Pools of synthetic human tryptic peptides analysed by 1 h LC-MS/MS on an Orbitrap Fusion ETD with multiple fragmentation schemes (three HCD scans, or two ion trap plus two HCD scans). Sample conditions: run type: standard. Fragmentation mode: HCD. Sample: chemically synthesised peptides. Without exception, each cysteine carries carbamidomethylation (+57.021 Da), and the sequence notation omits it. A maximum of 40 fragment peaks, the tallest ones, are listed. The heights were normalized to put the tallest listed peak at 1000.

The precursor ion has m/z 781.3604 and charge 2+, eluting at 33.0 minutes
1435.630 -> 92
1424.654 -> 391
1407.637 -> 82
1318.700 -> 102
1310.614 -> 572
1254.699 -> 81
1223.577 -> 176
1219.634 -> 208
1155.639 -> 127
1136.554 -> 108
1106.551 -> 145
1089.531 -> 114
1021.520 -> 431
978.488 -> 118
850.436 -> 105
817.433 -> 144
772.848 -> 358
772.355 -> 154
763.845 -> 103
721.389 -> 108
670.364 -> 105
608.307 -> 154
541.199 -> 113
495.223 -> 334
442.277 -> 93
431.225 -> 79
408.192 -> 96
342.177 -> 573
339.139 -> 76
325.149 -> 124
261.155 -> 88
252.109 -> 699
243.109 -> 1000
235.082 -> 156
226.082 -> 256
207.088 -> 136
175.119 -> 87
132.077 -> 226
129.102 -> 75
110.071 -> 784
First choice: HNSSDGFFNNGPLR, very strong, 99%
Molecular formula: C67H96N22O22; Calculated monoisotopic mass: 1560.7070 Da; Precursor error: -0.5 ppm; Backbone bonds with an ion: 9 of 13; Neutral mass: 1560.706 Da
Identified fragments:
1435.630 -> 92 (?)
1424.654 -> 391 (y13+)
1407.637 -> 82 (y13-NH3+)
1318.700 -> 102 (?)
1310.614 -> 572 (y12+)
1254.699 -> 81 (?)
1223.577 -> 176 (y11+)
1219.634 -> 208 (?)
1155.639 -> 127 (?)
1136.554 -> 108 (y10+)
1106.551 -> 145 (?)
1089.531 -> 114 (?)
1021.520 -> 431 (y9+)
978.488 -> 118 (?)
850.436 -> 105 (?)
817.433 -> 144 (y7+)
772.848 -> 358 (prec-NH3++)
772.355 -> 154 (prec-H2O++)
763.845 -> 103 (?)
721.389 -> 108 (?)
670.364 -> 105 (y6+)
608.307 -> 154 (?)
541.199 -> 113 (b5+)
495.223 -> 334 (?)
442.277 -> 93 (y4+)
431.225 -> 79 (?)
408.192 -> 96 (?)
342.177 -> 573 (?)
339.139 -> 76 (b3+)
325.149 -> 124 (?)
261.155 -> 88 (?)
252.109 -> 699 (b2+)
243.109 -> 1000 (?)
235.082 -> 156 (b2-NH3+)
226.082 -> 256 (?)
207.088 -> 136 (?)
175.119 -> 87 (y1+)
132.077 -> 226 (?)
129.102 -> 75 (?)
110.071 -> 784 (imm. H)